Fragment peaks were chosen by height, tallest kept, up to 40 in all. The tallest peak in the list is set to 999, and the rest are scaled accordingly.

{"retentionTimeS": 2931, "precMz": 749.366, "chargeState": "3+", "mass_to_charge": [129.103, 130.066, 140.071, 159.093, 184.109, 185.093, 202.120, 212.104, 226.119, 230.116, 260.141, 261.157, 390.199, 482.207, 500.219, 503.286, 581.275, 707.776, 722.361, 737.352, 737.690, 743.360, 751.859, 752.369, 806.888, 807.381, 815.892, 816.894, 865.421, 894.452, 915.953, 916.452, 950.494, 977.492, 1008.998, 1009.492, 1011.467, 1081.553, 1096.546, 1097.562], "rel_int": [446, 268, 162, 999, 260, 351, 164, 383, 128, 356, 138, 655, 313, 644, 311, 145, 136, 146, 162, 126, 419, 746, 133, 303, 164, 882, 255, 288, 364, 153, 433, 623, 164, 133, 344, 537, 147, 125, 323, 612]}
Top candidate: QTWTVQNNGHSVMM[Oxidation]LLENK
Posterior probability: 50%
Alternative assignments: QTWTVQNNGHSVM[Oxidation]MLLENK (confidence 45%)
Too few site-determining ions to place the modification firmly.
From protein: Carbonic anhydrase 4 (CA4, P22748)
Organism: Homo sapiens
Observed mass: 2245.076 Da
Annotation under the best match: {"261.16": "y2 +NK", "390.20": "y3 +E", "503.29": "y4 +L", "894.45": "y7 +MM[Oxidation]L", "751.86": "y13++", "815.89": "y14++ +Q", "865.42": "y15++ +V", "915.95": "y16++ +T", "1009.00": "y17++ +W", "230.12": "b2 +QT", "129.10": "y1-H2O", "806.89": "y14-H2O++", "807.38": "y14-NH3++", "212.10": "b2-H2O", "500.22": "b4-NH3", "1011.47": "b9-H2O", "202.12": "a2", "743.36": "p-H2O+++", "159.09": "immonium W", "916.45": "y16++ iso1", "1009.49": "y17++ iso1"}

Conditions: The sample under study is from Homo sapiens. Peptides were produced with trypsin as the protease. Fragmentation method: HCD.